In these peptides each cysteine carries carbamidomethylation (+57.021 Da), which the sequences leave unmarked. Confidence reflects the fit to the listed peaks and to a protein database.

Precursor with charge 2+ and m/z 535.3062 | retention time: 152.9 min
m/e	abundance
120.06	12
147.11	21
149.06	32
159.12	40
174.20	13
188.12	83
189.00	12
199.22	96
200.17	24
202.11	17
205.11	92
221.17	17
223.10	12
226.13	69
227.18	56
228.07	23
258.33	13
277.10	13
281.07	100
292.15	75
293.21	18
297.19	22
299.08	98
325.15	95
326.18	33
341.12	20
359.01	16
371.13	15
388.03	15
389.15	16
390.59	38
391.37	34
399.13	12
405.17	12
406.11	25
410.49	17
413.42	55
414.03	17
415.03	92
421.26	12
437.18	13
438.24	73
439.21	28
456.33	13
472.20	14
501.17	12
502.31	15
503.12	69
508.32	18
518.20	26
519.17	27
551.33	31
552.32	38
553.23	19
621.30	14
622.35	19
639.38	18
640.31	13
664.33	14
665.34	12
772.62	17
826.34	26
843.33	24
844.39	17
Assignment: KYFILNGSK (very likely)
PTMs: none; Elemental formula: C51H80N12O13; Calculated mass: 1068.5968 Da; Intensity explained: 10%; Bond coverage: 4 of 8; Protein match: Complex I assembly factor ACAD9, mitochondrial (Acad9, Q8JZN5); Observed mass: 1068.598 Da; Order not shown by the fragments: K1-Y2, F3-I4, N6-S8
Fragment matches:
y_1 147.11
y_4 405.17
y_5 518.20
b_2 292.15
b_4 552.32
b_3-H2O 421.26
immonium F 120.06

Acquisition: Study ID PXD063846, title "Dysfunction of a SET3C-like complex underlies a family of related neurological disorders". Sample species: Mus musculus. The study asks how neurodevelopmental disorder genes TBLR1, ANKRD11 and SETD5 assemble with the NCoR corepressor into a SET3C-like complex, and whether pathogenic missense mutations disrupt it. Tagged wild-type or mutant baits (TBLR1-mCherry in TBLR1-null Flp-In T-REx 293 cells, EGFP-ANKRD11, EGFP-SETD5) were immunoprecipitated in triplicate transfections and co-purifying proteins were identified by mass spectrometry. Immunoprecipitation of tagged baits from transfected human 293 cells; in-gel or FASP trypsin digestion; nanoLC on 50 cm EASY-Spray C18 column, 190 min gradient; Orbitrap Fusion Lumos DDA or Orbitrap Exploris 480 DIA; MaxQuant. The protease here was trypsin. The experiment used HCD for fragmentation. MS2 resolution: low (0.5 m/z tolerance).